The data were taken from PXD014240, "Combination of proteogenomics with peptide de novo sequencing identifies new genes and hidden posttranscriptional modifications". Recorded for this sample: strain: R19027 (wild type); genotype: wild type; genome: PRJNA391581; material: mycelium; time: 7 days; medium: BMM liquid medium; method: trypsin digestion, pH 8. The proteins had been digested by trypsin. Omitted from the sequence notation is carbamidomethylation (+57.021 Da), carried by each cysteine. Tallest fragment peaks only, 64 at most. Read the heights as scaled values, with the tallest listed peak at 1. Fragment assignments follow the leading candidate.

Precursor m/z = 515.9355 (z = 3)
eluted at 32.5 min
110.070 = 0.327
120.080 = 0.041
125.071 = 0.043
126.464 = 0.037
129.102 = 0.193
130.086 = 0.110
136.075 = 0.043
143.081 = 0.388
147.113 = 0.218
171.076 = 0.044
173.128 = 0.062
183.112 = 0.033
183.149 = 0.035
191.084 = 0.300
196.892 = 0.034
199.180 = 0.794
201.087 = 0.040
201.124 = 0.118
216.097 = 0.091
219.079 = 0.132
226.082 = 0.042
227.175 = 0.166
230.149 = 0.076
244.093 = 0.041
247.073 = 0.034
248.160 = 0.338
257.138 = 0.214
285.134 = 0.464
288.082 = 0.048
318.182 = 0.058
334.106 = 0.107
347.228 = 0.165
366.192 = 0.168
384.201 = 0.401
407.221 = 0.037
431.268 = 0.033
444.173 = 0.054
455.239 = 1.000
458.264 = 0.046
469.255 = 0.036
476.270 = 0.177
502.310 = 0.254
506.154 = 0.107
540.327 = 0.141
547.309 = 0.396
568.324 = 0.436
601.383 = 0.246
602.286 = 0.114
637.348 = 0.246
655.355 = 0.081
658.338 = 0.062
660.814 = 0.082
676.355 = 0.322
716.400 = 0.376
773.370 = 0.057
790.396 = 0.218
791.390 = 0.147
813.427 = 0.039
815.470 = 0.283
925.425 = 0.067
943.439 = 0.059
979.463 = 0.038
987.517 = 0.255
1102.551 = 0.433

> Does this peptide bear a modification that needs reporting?
Negative.

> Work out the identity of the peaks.
147.11: y1 +K, 248.16: y2 +T, 347.23: y3 +V, 476.27: y4 +E, 547.31: y5 +A, 676.36: y6 +E, 790.40: y7 +N, 285.13: b2 +HF, 384.20: b3 +V, 455.24: b4 +A, 568.32: b5 +L, 655.36: b6 +S, 129.10: y1-H2O, 130.09: y1-NH3, 230.15: y2-H2O, 458.26: y4-H2O, 658.34: y6-H2O, 773.37: y7-NH3, 366.19: b3-H2O, 637.35: b6-H2O, 257.14: a2, 540.33: a5, 173.13: internal LS-CO, 183.11: internal LS-H2O, 201.09: internal EA, 201.12: internal LS, 216.10: internal TN, 226.08: internal NE-H2O, 244.09: internal NE, 318.18: internal FVA, 431.27: internal FVAL, 444.17: internal NEAE, 110.07: imm H, 120.08: imm F

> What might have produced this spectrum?
HFVALSTNEAEVTK (0.99)

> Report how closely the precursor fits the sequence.
m/z (calc) = 515.9351; error = +0.8 ppm.

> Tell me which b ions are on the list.
b2, b3, b4, b5 and b6.

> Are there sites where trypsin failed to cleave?
None were missed.